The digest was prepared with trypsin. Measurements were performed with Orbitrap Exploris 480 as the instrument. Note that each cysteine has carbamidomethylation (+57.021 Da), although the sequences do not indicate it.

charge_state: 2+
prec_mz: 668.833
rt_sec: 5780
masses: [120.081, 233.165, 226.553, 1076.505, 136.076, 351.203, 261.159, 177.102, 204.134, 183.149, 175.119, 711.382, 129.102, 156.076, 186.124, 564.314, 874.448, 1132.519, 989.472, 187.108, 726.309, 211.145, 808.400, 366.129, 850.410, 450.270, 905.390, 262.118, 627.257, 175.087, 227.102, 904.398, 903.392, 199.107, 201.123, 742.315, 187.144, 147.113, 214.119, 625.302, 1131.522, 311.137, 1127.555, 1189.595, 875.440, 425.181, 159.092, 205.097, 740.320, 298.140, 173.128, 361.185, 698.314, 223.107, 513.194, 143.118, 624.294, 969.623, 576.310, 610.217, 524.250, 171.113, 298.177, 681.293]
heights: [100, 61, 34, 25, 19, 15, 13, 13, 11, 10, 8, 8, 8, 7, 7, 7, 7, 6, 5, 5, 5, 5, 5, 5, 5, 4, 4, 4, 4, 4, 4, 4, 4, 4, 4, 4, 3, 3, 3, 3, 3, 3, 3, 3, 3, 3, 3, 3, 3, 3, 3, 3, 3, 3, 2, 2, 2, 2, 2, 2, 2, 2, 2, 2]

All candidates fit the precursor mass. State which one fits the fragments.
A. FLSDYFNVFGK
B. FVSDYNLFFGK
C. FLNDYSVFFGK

FLSDYFNVFGK, candidate A. Matches among the b and y ions: 11 for A, 5 for B and 7 for C.

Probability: 99%
Annotated peaks: 120.08 (imm. F), 129.10 (y1-H2O), 136.08 (imm. Y), 147.11 (y1), 173.13 (internal LS-CO), 177.10 (internal FG-CO), 186.12 (y2-H2O), 187.11 (y2-NH3), 201.12 (internal LS), 204.13 (y2), 205.10 (internal FG), 214.12 (internal NV), 233.17 (a2), 261.16 (b2), 262.12 (internal FN), 311.14 (internal YF), 351.20 (y3), 361.19 (internal FNV), 366.13 (internal SDY), 425.18 (internal YFN), 450.27 (y4), 513.19 (internal SDYF), 524.25 (internal YFNV), 564.31 (y5), 711.38 (y6), 874.45 (y7), 989.47 (y8), 1076.51 (y9), 1189.60 (y10)